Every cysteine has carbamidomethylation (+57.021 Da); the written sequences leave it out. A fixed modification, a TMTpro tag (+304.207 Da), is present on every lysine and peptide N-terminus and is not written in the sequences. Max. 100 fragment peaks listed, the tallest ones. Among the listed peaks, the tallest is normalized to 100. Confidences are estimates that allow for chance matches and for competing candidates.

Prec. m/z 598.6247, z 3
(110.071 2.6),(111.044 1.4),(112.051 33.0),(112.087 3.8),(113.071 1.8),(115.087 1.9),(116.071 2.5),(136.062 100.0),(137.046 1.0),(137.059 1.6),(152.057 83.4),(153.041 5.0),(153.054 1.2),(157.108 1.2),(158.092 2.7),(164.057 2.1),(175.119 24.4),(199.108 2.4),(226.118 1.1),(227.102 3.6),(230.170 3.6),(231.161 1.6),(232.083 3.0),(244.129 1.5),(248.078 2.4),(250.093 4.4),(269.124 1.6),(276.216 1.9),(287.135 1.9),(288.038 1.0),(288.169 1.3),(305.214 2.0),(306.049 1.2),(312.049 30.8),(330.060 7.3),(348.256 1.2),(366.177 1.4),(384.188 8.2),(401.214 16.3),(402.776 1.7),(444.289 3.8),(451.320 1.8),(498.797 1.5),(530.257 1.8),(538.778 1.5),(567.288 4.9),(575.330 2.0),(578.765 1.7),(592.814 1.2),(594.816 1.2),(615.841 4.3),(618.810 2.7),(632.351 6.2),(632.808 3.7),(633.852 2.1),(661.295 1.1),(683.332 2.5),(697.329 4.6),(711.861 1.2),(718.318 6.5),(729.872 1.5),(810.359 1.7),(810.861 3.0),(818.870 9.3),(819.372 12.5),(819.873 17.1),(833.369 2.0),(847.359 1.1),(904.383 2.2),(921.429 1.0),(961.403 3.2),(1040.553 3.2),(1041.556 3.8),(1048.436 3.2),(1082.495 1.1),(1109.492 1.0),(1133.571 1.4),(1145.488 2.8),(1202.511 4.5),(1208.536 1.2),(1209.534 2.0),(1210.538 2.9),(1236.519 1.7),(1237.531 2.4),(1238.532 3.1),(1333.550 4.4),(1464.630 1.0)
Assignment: RMGPSGGEGMEPER
ID confidence: almost certain
Lower-ranked matches: n/a
Molecular formula: C66[13C]7H121N21[15N]2O25S2 | Calculated monoisotopic mass: 1792.8521 Da | Error: +0.1 ppm | Matched intensity: 23% | Cleavages seen: 12 of 13 | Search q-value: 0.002 | Protein match: LIM and SH3 domain protein 1 (LASP1, Q14847) | Organism: Homo sapiens | Precursor neutral mass: 1792.852 Da
Peaks accounted for: {"112.087": "immonium R-17", "157.108": "y1-18", "158.092": "y1-17", "175.119": "y1", "231.161": "b1^2+", "287.135": "y2-17", "288.169": "b2-17^2+", "305.214": "cleaved tag", "384.188": "y3-17", "401.214": "y3", "530.257": "y4", "538.778": "b8^2+", "567.288": "b9^2+", "575.330": "b2-17", "632.351": "b3-17", "632.808": "b10^2+", "661.295": "y5", "697.329": "b11^2+", "718.318": "y6", "847.359": "y7", "904.383": "y8", "961.403": "y9", "1048.436": "y10", "1133.571": "b9", "1145.488": "y11", "1202.511": "y12", "1333.550": "y13"}

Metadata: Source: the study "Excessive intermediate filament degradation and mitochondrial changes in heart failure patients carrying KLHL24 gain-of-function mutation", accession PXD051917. Species sampled: Homo sapiens. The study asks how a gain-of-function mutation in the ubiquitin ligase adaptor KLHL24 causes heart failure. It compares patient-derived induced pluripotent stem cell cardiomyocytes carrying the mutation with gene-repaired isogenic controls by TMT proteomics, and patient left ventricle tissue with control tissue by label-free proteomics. The sample was digested using trypsin. Fragmentation: HCD; instrument: Orbitrap Exploris 480.